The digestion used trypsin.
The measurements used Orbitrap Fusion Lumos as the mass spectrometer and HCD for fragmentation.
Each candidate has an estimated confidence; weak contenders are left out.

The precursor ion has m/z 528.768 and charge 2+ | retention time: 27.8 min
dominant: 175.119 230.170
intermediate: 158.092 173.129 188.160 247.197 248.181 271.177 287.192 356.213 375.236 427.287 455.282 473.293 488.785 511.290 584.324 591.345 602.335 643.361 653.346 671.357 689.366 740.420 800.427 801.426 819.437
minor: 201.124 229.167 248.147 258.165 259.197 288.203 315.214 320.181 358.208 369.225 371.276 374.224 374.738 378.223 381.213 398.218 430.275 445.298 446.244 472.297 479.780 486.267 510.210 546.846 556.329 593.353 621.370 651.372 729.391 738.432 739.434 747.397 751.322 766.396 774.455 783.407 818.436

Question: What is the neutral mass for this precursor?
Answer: The neutral mass is 1055.521 Da, from (m/z − 1.00728) × 2.

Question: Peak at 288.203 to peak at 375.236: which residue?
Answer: Measured gap 87.033 versus residue mass 87.032: a match to serine (S).

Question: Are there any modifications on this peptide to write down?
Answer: Yes, list a TMT 6/10/11-plex tag on the N-terminus and phosphorylation on S2.

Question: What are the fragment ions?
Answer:
- 175.119: y1 +R
- 288.203: y2 +L
- 375.236: y3 +S
- 287.192: b1 +(+229.16)-G
- 158.092: y1-NH3
- 271.177: y2-NH3
- 358.208: y3-NH3
- 486.267: y4-H2O
- 356.213: b2-H3PO4
- 455.282: b3-H3PO4
- 584.324: b4-H3PO4
- 671.357: b5-H3PO4
- 751.322: b5-H2O
- 259.197: a1
- 479.780: precursor-H3PO4++
- 230.170: whole tag

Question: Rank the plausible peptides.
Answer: (+229.16)-GS(+79.97)VESLR, probability 0.90; alternatively (+229.16)-GSVES(+79.97)LR, probability 0.05
These differ only in where the modification sits.

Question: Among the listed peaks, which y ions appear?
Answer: y1, y2 and y3.

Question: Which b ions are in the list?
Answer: b1.

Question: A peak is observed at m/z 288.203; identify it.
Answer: The annotation at m/z 288.203 is y2, which stands for the last 2 residues (LR), charge 1+.

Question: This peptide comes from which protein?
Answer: SAM and SH3 domain-containing protein 1 (SASH1, O94885), residues 506 to 512.